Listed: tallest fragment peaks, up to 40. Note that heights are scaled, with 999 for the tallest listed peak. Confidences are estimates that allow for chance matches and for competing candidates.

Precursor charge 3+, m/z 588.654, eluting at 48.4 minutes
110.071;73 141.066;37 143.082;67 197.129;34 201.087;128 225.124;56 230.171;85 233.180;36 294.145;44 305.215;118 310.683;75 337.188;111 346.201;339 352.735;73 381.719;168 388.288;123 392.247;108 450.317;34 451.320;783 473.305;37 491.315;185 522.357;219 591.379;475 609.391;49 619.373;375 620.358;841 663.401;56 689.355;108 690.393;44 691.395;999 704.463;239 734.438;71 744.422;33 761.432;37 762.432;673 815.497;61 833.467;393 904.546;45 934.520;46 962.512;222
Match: [TMTpro]-SVEAAAELS[Phospho]AK[TMTpro]
Assignment confidence: secure, 99%
Formula: C61[13C]14H129N14[15N]4O27P | Theoretical neutral mass: 1762.9363 Da | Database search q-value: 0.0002 | Measured neutral mass: 1762.940 Da | Stretches of unproven order: none
Fragment matches: y1 451.320, y2 522.357, y3 689.355, b1 392.247, b2 491.315, b3 620.358, b4 691.395, b5 762.432, b6 833.467, b7 962.512, y3-H3PO4 591.379, y4-H3PO4 704.463, y4-H3PO4(2+) 352.735, y6-H3PO4 904.546, b2-H2O 473.305, b5-H2O 744.422, a4 663.401, a5 734.438, a7 934.520, internal AA 143.082, internal EA 201.087, whole tag 305.215

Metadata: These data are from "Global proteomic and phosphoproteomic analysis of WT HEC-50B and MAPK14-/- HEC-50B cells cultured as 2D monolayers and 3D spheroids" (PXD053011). Material from Homo sapiens was analysed. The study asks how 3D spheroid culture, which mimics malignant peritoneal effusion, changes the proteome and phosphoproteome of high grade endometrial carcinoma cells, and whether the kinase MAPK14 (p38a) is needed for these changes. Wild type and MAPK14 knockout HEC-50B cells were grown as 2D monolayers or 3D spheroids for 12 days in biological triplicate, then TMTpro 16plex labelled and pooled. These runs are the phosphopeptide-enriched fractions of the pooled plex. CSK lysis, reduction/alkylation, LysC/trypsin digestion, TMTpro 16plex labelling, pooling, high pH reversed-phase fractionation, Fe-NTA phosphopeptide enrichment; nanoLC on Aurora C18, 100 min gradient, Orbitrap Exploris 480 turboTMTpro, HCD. The sample: strain: HEC-50B; material: cells; time: 12 days culture; extract: phosphopeptides (Fe-NTA enrichment); mixed conditions: wild type and MAPK14 knockout, 2D monolayer and 3D spheroid; fraction: 4. Peptides were generated by digestion with trypsin. Setup: Orbitrap Exploris 480, HCD.